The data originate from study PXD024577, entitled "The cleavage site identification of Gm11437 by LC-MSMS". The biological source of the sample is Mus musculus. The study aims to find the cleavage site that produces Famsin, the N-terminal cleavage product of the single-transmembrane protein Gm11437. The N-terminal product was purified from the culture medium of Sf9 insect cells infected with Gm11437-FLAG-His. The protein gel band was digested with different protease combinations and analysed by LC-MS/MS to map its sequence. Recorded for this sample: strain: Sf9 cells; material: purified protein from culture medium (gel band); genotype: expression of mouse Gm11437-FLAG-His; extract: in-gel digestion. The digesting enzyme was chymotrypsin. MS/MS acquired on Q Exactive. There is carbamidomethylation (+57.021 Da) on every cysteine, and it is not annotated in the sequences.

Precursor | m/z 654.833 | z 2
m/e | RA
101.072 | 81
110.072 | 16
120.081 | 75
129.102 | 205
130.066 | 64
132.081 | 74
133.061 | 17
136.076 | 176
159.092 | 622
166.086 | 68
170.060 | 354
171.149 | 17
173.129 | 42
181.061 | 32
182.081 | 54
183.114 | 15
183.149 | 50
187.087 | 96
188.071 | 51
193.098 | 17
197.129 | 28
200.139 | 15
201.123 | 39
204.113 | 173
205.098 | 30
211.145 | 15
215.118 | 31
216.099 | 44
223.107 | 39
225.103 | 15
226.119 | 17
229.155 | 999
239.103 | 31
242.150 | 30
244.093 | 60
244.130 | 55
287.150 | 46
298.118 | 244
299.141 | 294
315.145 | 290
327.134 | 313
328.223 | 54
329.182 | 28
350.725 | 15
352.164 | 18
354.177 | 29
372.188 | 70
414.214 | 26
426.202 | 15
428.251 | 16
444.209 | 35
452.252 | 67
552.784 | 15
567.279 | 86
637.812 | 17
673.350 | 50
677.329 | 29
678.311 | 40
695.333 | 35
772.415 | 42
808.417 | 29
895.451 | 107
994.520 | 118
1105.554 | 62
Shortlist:
1. WQVSLQDKTGF, high
Modified residues: none | Chemical formula: C60H89N15O18 | Monoisotopic mass: 1307.6510 Da | Intensity explained: 38% | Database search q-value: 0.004 | Organism: Bos taurus | Measured neutral mass: 1307.651 Da | Order not shown by the fragments: W1-Q2, K8-T9
Peak identities:
159.092 → imm W
315.145 → b2
298.118 → b2-NH3
994.520 → y9
895.451 → y8
567.279 → y5
101.072 → imm Q
120.081 → imm F
372.188 → int(QDK)
166.086 → y1
452.252 → y4
1105.554 → y10-NH3
287.150 → a2
678.311 → y6-NH3
223.107 → y2
444.209 → int(SLQD)
695.333 → y6
205.098 → y2-H2O
808.417 → y7
677.329 → y6-H2O
329.182 → int(SLQ)
414.214 → b3
428.251 → int(QVSL)
552.784 → y10-H2O^2